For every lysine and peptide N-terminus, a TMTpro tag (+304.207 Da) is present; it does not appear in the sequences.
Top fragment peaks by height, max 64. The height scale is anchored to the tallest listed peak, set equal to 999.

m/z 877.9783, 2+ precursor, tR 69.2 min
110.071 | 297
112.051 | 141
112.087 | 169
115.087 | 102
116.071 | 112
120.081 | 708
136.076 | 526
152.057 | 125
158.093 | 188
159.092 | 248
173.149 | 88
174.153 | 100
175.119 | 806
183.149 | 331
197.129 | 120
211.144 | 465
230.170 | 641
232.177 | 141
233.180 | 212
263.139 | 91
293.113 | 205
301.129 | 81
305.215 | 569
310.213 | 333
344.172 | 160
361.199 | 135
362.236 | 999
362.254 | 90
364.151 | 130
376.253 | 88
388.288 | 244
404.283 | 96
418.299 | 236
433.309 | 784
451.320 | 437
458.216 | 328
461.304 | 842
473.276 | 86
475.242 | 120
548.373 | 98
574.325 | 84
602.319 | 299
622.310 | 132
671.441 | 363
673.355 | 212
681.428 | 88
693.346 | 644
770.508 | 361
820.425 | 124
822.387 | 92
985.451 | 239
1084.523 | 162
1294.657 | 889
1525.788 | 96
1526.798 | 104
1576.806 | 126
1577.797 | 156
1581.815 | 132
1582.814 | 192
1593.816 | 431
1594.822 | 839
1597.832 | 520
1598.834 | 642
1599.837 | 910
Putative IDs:
1. GVPLVYEAFNWR (confidence 99%)
PTMs: only the fixed ones
Theoretical neutral mass: 1753.9476 Da
Precursor error: -3.2 ppm
Backbone bonds with an ion: 10 of 11
Taxon: Homo sapiens
Measured neutral mass: 1753.942 Da
Order taken from the database: P3-L4
Labelled peaks: 112.087 [Imm-R-NH3]; 120.081 [Imm-F]; 136.076 [Imm-Y]; 158.093 [y1-NH3]; 159.092 [Imm-W]; 175.119 [y1]; 183.149 [internal-PL-CO]; 197.129 [internal-VP]; 211.144 [internal-PL]; 263.139 [internal-VY]; 293.113 [internal-YE]; 301.129 [internal-NW]; 305.215 [tag ion]; 310.213 [internal-VPL]; 344.172 [y2-NH3]; 361.199 [y2]; 362.236 [b1]; 364.151 [internal-YEA]; 433.309 [a2]; 458.216 [y3-NH3]; 461.304 [b2]; 473.276 [internal-PLVY]; 475.242 [y3]; 602.319 [internal-PLVYE]; 622.310 [y4]; 671.441 [b4]; 673.355 [internal-PLVYEA]; 693.346 [y5]; 770.508 [b5]; 822.387 [y6]; 985.451 [y7]; 1084.523 [y8]; 1294.657 [y10]

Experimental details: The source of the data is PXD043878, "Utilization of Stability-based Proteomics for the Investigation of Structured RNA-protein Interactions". The sample was taken from Homo sapiens. Experimental condition: strain: LNCaP; material: nuclear lysate. The digest was prepared with trypsin. The fragmentation method was HCD, and the measurements were made on Orbitrap Exploris 480.